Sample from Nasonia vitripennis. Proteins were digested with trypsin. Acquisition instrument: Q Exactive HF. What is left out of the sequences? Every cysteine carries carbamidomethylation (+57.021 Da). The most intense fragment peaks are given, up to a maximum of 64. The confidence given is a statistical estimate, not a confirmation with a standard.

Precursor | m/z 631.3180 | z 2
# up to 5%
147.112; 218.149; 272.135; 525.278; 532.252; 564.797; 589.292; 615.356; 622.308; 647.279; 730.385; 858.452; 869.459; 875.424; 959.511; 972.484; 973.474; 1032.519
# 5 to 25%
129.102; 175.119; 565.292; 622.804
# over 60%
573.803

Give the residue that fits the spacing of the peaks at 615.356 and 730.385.
The observed gap, 115.029, agrees with the residue mass of aspartate (D), 115.027.

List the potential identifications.
DPYRDNLVNR
ID confidence: 0.99

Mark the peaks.
y9^2 573.80
y9-NH3^2 565.29
precursor-NH3^2 622.80
y1 175.12
y5 615.36
b4 532.25
y6 730.39
precursor-H2O^2 622.31
y9-H2O^2 564.80
b8 973.47
y2-NH3 272.14
y8^2 525.28
y8-NH3 1032.52
b5 647.28
y7-NH3 869.46

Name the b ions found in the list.
b4, b5 and b8.

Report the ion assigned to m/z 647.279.
The peak at m/z 647.279 is assigned to b5, which represents the first 5 residues (DPYRD), charge 1+.